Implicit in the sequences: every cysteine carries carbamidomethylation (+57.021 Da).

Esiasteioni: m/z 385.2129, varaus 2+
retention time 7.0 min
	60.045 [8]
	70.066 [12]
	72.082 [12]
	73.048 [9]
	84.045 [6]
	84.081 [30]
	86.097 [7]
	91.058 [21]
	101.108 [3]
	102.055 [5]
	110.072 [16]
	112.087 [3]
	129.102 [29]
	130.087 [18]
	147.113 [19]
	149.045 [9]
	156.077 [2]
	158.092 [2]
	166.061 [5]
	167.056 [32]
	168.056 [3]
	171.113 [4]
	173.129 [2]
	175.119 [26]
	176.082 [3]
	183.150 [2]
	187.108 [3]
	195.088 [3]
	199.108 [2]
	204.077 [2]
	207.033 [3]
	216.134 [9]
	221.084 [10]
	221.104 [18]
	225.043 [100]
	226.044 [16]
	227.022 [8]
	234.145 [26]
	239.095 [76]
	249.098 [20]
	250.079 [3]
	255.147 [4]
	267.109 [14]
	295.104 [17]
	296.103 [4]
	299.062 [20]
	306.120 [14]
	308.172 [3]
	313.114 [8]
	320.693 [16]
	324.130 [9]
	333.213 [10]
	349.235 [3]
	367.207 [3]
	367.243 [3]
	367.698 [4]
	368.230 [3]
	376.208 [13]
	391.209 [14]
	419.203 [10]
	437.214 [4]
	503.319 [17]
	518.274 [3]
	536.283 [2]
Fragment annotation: 147.11: y(1); 234.15: y(2); 333.21: y(3); 503.32: y(5); 320.69: y(6)^2+; 267.11: b(2); 324.13: b(3); 437.21: b(4); 536.28: b(5); 129.10: y(1)-H2O; 130.09: y(1)-NH3; 216.13: y(2)-H2O; 249.10: b(2)-H2O; 306.12: b(3)-H2O; 419.20: b(4)-H2O; 518.27: b(5)-H2O; 102.06: a(1); 376.21: parent-H2O^2+; 308.17: HGI internal; 60.05: imm S; 72.08: imm V; 84.05: imm E-H2O; 84.08: imm K-NH3; 86.10: imm L/I; 101.11: imm K; 110.07: imm H
Putative peptide: EHGIVSK
Conf.: confident
Molecular formula: C33H56N10O11
Theoretical neutral mass: 768.4130 Da
Error: -2.3 ppm
Matched intensity: 41%
Bonds covered: 6 of 6
Neutral mass: 768.411 Da
Order taken from the database: none

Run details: Digestion: trypsin. Fragmentation type: HCD.